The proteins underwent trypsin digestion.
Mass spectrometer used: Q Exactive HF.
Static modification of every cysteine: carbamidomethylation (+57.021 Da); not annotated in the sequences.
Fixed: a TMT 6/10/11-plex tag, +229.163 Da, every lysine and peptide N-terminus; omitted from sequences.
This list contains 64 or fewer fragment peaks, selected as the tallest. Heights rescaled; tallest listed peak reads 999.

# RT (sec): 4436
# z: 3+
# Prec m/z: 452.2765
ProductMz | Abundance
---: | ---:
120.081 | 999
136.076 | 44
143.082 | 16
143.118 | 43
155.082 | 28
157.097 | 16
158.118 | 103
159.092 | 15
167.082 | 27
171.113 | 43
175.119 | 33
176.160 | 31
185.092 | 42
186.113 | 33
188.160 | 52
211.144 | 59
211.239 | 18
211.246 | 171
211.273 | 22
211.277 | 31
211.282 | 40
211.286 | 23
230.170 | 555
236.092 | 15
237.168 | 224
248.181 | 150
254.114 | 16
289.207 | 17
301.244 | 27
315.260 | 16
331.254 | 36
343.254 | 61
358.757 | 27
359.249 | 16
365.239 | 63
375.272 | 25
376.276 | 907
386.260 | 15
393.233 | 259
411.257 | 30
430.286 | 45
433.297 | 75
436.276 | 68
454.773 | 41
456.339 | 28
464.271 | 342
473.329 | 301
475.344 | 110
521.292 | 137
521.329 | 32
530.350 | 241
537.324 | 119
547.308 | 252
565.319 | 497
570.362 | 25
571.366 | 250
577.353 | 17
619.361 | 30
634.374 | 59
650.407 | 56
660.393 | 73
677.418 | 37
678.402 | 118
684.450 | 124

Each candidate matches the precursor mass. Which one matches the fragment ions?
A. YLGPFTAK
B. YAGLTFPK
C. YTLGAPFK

Option B. Ion matches (b and y): 3 for A, 7 for B and 2 for C.

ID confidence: 0.95
Explained peaks: 120.081 immonium F; 136.076 immonium Y; 143.118 int GL-CO; 171.113 int GL; 230.170 intact tag; 237.168 y2++; 359.249 y1-NH3+; 365.239 a1+; 376.276 y1+; 393.233 b1+; 436.276 a2+; 464.271 b2+; 473.329 y2+; 521.292 b3+; 634.374 b4+